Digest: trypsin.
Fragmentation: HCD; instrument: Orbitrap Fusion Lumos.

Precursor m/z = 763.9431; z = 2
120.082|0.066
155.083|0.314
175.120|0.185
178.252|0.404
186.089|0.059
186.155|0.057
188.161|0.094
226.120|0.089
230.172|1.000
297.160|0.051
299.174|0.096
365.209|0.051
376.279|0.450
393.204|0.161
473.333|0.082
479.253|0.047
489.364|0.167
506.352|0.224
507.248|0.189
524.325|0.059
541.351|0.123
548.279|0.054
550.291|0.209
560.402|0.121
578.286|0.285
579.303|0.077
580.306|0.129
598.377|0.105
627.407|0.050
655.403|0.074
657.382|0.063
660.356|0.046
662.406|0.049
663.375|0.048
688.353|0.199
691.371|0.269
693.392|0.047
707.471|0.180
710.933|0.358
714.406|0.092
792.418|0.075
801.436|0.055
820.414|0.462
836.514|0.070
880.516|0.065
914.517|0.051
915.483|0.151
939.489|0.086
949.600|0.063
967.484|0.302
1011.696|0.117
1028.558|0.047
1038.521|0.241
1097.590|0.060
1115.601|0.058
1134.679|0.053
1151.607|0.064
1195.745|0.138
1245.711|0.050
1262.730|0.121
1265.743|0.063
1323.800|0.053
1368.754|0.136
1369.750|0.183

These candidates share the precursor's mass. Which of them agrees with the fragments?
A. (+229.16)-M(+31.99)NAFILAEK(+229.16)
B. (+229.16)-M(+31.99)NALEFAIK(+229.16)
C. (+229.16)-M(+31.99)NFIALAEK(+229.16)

B, namely (+229.16)-M(+31.99)NALEFAIK(+229.16).

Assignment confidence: 90%
Assignments:
imm F: 120.082
whole tag: 230.172
int NAL: 299.174
a1: 365.209
y1: 376.279
b1: 393.204
a2: 479.253
y2: 489.364
b2: 507.248
a3: 550.291
y3: 560.402
b3: 578.286
a4: 663.375
b4: 691.371
y4: 707.471
a5: 792.418
b5: 820.414
y5: 836.514
a6: 939.489
y6: 949.600
b6: 967.484
b7: 1038.521
y8: 1134.679
b8: 1151.607